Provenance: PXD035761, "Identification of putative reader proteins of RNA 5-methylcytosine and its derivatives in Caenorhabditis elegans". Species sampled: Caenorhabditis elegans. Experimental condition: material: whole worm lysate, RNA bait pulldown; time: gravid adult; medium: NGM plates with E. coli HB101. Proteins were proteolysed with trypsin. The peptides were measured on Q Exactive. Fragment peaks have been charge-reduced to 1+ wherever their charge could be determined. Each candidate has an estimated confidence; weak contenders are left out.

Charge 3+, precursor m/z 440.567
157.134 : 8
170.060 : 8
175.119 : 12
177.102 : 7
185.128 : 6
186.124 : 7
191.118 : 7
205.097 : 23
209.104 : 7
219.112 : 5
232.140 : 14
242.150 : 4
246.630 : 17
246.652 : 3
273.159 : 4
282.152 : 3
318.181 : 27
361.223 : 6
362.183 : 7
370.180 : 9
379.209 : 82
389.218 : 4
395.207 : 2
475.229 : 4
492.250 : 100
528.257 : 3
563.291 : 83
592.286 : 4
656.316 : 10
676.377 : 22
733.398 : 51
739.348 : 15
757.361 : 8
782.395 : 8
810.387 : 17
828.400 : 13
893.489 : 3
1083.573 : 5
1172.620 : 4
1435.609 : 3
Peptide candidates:
- FAAHTGATAIFGR (99%)
Modified residues: none
Theoretical neutral mass: 1318.6782 Da
Share of listed intensity explained: 40%
Source protein: Small ribosomal subunit protein uS2 (rps-0, P46769)
Taxon: Caenorhabditis elegans
Precursor neutral mass: 1318.679 Da
Fragment annotation: y1 at 175.119, a2 at 191.118, b2 at 219.112, y2 at 232.140, y4(2+) at 246.652, int IFG at 318.181, y3-NH3 at 362.183, b8-H2O(2+) at 370.180, y3 at 379.209, int AIFG at 389.218, b5 at 528.257, b7 at 656.316, b8-H2O at 739.348, b8 at 757.361, b9-H2O at 810.387, b9 at 828.400, y9 at 893.489, y11-H2O at 1083.573, y12 at 1172.620